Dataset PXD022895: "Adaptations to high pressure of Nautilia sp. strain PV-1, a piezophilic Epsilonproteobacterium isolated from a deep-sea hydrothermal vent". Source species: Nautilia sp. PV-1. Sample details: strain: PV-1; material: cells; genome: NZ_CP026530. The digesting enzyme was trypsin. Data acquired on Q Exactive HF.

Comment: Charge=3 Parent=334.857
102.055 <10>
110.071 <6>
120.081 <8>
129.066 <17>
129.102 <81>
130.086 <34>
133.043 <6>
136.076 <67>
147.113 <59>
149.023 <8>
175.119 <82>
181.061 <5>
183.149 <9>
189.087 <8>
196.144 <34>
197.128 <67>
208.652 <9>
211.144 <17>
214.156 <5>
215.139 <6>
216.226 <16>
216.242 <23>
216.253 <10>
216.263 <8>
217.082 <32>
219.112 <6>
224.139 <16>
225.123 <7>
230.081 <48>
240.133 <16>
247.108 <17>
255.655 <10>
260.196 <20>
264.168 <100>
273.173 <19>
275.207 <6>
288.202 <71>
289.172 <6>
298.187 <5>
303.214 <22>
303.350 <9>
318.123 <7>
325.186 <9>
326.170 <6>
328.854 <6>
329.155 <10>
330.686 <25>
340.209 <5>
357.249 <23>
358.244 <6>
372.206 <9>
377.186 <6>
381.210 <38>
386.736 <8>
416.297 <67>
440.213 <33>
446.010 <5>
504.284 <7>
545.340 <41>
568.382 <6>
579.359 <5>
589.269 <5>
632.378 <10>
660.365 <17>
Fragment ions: imm(E) (102.055), y1 (175.119), y3^2 (208.652), y4-H2O^2 (264.168), y4^2 (273.173), y2 (303.214), parent-H2O^3 (328.854), y3 (416.297), b4-H2O (440.213), y4 (545.340)
Interpretation: NEITELKR, toss-up, 45%; or NELTELKR, toss-up, 45%
Measured neutral mass: 1001.549 Da